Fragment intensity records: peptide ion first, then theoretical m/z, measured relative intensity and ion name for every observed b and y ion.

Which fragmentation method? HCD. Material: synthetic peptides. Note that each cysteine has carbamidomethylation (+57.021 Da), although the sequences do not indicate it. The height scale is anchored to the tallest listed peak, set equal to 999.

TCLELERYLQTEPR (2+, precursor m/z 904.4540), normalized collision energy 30
• 272.172 — 999 y2
• 531.788 — 143 y8++
• 652.852 — 143 y10++
• 1536.736 — 571 b12

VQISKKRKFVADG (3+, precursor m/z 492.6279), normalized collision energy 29
• 191.066 — 90 y2
• 228.134 — 250 b2
• 262.103 — 20 y3
• 341.218 — 20 b3
• 460.769 — 10 y8++
• 524.817 — 30 y9++
• 558.356 — 20 b9++
• 568.333 — 190 y10++
• 607.890 — 60 b10++
• 624.875 — 999 y11++
• 643.409 — 200 b11++
• 688.904 — 430 y12++
• 700.922 — 50 b12++
• 1135.658 — 10 y10

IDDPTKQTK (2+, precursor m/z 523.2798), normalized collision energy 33
• 147.113 — 300 y1
• 229.118 — 310 b2
• 248.160 — 120 y2
• 344.145 — 180 b3
• 351.711 — 779 y6++
• 376.219 — 60 y3
• 409.224 — 390 y7++
• 466.738 — 380 y8++
• 504.314 — 120 y4
• 605.362 — 150 y5
• 702.414 — 999 y6
• 817.441 — 320 y7
• 899.447 — 60 b8
• 932.468 — 559 y8

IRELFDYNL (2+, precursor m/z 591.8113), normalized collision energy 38
• 132.102 — 60 y1
• 246.145 — 40 y2
• 270.192 — 40 b2
• 399.235 — 70 b3
• 512.319 — 130 b4
• 659.388 — 110 b5
• 774.414 — 999 b6
• 937.478 — 100 b7
• 1051.521 — 70 b8

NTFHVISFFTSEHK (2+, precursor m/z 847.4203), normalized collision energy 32
• 147.113 — 130 y1
• 216.098 — 330 b2
• 284.172 — 519 y2
• 363.166 — 110 b3
• 413.214 — 40 y3
• 500.225 — 999 b4
• 599.294 — 609 b5
• 601.294 — 180 y5
• 666.341 — 250 y11++
• 712.378 — 190 b6
• 739.875 — 90 y12++
• 748.362 — 180 y6
• 790.399 — 30 y13++
• 799.410 — 60 b7
• 895.431 — 190 y7
• 946.478 — 50 b8
• 982.463 — 519 y8
• 1093.547 — 50 b9
• 1095.547 — 789 y9
• 1194.615 — 529 y10
• 1331.674 — 160 y11
• 1410.669 — 60 b12

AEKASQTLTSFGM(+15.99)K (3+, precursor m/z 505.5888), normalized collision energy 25
• 147.113 — 40 y1
• 201.087 — 90 b2
• 293.139 — 30 y5++
• 308.158 — 40 b6++
• 343.663 — 100 y6++
• 351.170 — 100 y3
• 358.682 — 120 b7++
• 400.205 — 20 y7++
• 415.224 — 40 b8++
• 465.748 — 80 b9++
• 487.251 — 30 b5
• 498.238 — 180 y4
• 585.270 — 390 y5
• 615.310 — 120 b6
• 657.840 — 140 y12++
• 686.318 — 999 y6
• 716.357 — 400 b7
• 722.361 — 20 y13++
• 799.402 — 120 y7
• 829.441 — 60 b8
• 900.450 — 50 y8

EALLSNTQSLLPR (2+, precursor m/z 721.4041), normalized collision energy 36
• 175.119 — 90 y1
• 201.087 — 689 b2
• 272.172 — 420 y2
• 314.171 — 290 b3
• 385.256 — 170 y3
• 427.255 — 20 b4
• 498.340 — 70 y4
• 585.372 — 200 y5
• 713.430 — 170 y6
• 814.478 — 200 y7
• 928.521 — 320 y8
• 1015.553 — 999 y9
• 1128.637 — 370 y10
• 1241.721 — 50 y11

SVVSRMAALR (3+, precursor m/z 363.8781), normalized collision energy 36
• 175.119 — 999 y1
• 187.108 — 237 b2
• 288.203 — 79 y2
• 359.240 — 53 y3
• 402.729 — 315 y7++
• 430.277 — 289 y4
• 452.263 — 868 y8++
• 501.797 — 26 y9++
• 561.318 — 500 y5